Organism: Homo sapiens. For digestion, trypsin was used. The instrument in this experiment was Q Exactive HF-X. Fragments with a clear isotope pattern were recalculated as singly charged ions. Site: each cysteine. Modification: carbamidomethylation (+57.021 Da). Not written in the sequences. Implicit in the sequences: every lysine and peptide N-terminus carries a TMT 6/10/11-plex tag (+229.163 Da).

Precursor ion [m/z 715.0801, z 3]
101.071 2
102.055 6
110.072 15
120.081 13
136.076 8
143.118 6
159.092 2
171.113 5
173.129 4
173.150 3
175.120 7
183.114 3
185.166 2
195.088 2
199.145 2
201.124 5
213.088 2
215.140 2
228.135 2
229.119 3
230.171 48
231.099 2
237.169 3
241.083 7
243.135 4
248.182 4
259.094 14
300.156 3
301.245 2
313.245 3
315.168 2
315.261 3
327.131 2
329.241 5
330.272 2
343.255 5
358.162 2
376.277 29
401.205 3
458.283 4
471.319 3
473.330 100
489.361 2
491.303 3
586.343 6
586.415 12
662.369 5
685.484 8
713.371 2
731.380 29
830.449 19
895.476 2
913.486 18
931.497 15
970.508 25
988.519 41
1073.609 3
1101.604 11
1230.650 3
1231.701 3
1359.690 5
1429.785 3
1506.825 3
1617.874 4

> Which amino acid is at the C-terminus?
Lysine (K).

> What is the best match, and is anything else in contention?
VEGTDVTGIEEVVIPK (confidence 99%)

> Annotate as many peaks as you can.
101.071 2 unassigned
102.055 6 imm E
110.072 15 unassigned
120.081 13 unassigned
136.076 8 unassigned
143.118 6 GI-CO internal
159.092 2 unassigned
171.113 5 GI internal
173.129 4 VT-CO internal
173.150 3 unassigned
175.120 7 unassigned
183.114 3 VT-H2O internal
185.166 2 unassigned
195.088 2 unassigned
199.145 2 VV internal
201.124 5 VT internal
213.088 2 unassigned
215.140 2 IE-CO internal
228.135 2 unassigned
229.119 3 EV internal
230.171 48 intact tag
231.099 2 EE-CO internal
237.169 3 y2(2+)
241.083 7 EE-H2O internal
243.135 4 IE internal
248.182 4 unassigned
259.094 14 EE internal
300.156 3 GIE internal
301.245 2 a1
313.245 3 unassigned
315.168 2 unassigned
315.261 3 unassigned
327.131 2 unassigned
329.241 5 b1
330.272 2 unassigned
343.255 5 unassigned
358.162 2 EEV internal
376.277 29 y1
401.205 3 TGIE internal
458.283 4 b2
471.319 3 unassigned
473.330 100 y2
489.361 2 unassigned
491.303 3 unassigned
586.343 6 unassigned
586.415 12 y3
662.369 5 unassigned
685.484 8 y4
713.371 2 b5-H2O
731.380 29 b5
830.449 19 b6
895.476 2 unassigned
913.486 18 b7-H2O
931.497 15 b7
970.508 25 b8-H2O
988.519 41 b8
1073.609 3 a9
1101.604 11 b9
1230.650 3 b10
1231.701 3 unassigned
1359.690 5 b11
1429.785 3 unassigned
1506.825 3 unassigned
1617.874 4 unassigned

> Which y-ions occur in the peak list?
y1, y2, y3 and y4.

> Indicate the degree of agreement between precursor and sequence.
Using the theoretical m/z of 715.0803, one obtains an error of -0.2 ppm.

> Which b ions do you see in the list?
b1, b2, b5, b6, b7, b8, b9, b10 and b11.